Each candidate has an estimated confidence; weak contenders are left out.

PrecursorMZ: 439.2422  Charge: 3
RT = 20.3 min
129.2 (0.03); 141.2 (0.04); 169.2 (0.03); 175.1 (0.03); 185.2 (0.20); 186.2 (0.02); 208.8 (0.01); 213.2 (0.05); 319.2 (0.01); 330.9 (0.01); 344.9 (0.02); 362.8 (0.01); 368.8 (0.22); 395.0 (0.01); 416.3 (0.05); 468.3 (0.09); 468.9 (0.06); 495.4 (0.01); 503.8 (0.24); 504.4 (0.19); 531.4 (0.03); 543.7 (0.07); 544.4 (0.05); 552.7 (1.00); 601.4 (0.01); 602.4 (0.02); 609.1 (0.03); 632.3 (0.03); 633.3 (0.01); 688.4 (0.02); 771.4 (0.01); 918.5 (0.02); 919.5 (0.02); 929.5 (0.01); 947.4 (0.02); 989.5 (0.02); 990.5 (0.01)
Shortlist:
- VLPAFRESPSGR: almost certain
Formula: C58H94N18O17; Calculated monoisotopic mass: 1314.7044 Da; Bonds covered: 7 of 11; Organism: Mus musculus; Order not fixed by the main ion series: F5-R6, E7-S8, P9-G11
Peaks accounted for:
| m/z | ion |
|---|---|
| 552.7 | y10^2+ |
| 503.8 | y9^2+ |
| 368.8 | y10^3+ |
| 185.2 | a2 |
| 468.3 | y8^2+ |
| 213.2 | b2 |
| 416.3 | y4 |
| 632.3 | y6 |
| 175.1 | y1 |
| 609.1 | y11^2+ |
| 918.5 | y8-NH3 |
| 989.5 | y9-NH3 |
| 919.5 | y8-NH3 13C |
| 990.5 | y9-NH3 13C |
| 633.3 | y6 13C |

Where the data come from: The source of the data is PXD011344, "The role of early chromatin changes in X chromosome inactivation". Sample from Mus musculus. Experimental condition: strain: TX1072 female embryonic stem cell line or derived clone; material: embryonic stem cell nuclear extract; extract: anti-FLAG immunoprecipitation, on-bead digest. The protein sample was treated with trypsin for digestion. Measured on Orbitrap Fusion (HCD). Expect fragment mass errors of up to 0.5 m/z.